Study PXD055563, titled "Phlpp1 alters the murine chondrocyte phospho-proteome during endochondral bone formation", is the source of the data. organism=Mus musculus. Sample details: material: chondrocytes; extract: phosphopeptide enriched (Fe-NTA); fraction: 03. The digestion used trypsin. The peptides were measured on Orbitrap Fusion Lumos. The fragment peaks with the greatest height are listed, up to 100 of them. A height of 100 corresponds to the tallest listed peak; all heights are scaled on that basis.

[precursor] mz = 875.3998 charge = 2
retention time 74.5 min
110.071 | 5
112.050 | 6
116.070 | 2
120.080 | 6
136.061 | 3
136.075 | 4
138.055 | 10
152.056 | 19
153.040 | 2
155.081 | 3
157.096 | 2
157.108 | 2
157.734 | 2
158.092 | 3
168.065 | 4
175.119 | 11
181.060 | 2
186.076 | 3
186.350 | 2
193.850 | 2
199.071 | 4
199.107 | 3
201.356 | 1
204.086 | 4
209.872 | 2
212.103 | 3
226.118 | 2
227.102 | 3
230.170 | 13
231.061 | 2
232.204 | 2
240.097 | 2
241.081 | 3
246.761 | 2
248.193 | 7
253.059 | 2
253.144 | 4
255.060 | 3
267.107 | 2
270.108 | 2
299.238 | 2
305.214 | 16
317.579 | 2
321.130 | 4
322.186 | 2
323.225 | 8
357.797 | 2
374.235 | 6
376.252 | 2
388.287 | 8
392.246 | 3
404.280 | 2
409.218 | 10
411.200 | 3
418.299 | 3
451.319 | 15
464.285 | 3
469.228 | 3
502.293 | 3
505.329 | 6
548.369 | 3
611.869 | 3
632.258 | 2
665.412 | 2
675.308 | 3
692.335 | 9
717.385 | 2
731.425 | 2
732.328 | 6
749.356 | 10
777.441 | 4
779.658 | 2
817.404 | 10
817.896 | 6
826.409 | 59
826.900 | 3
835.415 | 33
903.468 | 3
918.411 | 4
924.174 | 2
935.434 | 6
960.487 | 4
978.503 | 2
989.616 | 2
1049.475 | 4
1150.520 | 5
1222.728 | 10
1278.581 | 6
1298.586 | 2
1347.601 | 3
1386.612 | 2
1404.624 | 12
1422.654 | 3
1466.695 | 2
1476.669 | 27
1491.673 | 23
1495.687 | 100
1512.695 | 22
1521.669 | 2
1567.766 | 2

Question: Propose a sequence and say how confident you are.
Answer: [TMTpro]-S[Phospho]QTNWGPGESFR, probability 98%

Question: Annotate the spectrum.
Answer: 826.409 p-H3PO4++; 305.214 whole tag; 175.119 y(1); 409.218 y(3); 749.356 y(7); 692.335 y(6); 1278.581 y(11); 935.434 y(8); 120.080 imm F; 732.328 y(7)-NH3; 1150.520 y(10); 1049.475 y(9); 960.487 b(6)-H3PO4; 918.411 y(8)-NH3; 675.308 y(6)-NH3; 212.103 int(GPG); 903.468 b(5)-H3PO4; 502.293 b(2)-H3PO4; 158.092 y(1)-NH3; 717.385 b(4)-H3PO4; 322.186 y(2); 157.108 y(1)-H2O

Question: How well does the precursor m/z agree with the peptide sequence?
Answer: The error is +0.4 ppm relative to the theoretical m/z of 875.3995.

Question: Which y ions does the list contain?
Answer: y1, y2, y3, y6, y7, y8, y9, y10 and y11.

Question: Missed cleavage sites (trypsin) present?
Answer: No site was missed.